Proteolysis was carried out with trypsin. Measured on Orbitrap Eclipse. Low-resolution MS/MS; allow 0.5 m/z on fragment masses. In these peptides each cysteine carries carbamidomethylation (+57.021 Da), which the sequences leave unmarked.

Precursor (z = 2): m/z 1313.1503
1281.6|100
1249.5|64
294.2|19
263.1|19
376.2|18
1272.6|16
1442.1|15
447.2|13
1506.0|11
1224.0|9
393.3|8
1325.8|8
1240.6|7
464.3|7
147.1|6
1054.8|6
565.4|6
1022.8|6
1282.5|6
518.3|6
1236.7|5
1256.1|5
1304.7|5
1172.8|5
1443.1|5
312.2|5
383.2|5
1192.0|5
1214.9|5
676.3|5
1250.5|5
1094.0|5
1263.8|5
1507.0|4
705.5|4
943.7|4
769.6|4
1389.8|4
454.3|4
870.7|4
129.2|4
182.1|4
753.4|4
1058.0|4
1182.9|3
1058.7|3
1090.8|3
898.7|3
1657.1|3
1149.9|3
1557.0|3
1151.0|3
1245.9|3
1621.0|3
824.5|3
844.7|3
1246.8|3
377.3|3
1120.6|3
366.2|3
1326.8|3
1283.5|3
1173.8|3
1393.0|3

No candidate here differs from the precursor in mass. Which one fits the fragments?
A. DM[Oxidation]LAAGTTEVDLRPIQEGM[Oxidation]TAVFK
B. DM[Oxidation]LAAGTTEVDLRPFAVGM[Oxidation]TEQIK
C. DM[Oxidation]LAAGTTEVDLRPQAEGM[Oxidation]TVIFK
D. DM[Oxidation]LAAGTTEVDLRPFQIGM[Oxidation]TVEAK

A. How many b and y ions does each candidate match? 21 for A, 15 for B, 16 for C and 16 for D.

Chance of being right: 99%
Peak assignments: 129.2 -> y1-H2O, 147.1 -> y1, 263.1 -> b2, 294.2 -> y2, 376.2 -> b3 or y3-NH3, 393.3 -> y3, 447.2 -> b4, 464.3 -> y4, 518.3 -> b5, 565.4 -> y5, 676.3 -> b7, 753.4 -> y13(2+), 769.6 -> y7, 1054.8 -> y19(2+), 1120.6 -> b11, 1236.7 -> y11, 1389.8 -> b13, 1506.0 -> y13, 1507.0 -> y13 isotope, 1621.0 -> y14